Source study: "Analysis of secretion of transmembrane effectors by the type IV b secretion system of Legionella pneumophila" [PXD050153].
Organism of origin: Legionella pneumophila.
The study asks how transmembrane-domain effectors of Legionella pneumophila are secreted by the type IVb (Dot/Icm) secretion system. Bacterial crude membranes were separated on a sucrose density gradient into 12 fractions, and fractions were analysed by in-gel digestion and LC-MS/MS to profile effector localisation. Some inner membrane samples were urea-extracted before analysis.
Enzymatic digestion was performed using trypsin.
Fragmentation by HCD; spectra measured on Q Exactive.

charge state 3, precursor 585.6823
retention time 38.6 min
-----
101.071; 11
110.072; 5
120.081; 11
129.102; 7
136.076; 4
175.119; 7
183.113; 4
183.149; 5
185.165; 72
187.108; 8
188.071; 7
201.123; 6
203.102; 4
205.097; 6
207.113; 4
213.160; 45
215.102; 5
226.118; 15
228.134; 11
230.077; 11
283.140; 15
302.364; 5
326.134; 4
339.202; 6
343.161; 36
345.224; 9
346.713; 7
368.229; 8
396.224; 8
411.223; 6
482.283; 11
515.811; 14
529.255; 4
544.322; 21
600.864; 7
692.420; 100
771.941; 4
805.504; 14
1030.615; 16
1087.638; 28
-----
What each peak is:
mz,ion
175.119,y1 +R
345.224,y3 +GL
482.283,y4 +H
692.420,y6 +PI
346.713,y6^2
805.504,y7 +I
1030.615,y9 +PQ
515.811,y9^2
1087.638,y10 +G
544.322,y10^2
600.864,y11^2 +I
771.941,y14^2 +LND
213.160,b2 +LV
185.165,a2
226.118,PQ internal
228.134,LN internal
230.077,ND internal
283.140,GPQ internal
339.202,PQI internal
343.161,LND internal
396.224,IGPQ internal
101.071,imm(Q)
110.072,imm(H)
Ranked matches:
1. LVLNDIGPQIPIHGLR (0.99)
Mods: none
Precursor mass error: +2.7 ppm
Matched intensity: 83%
Backbone bonds with an ion: 9 of 15
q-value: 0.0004
Observed mass: 1754.025 Da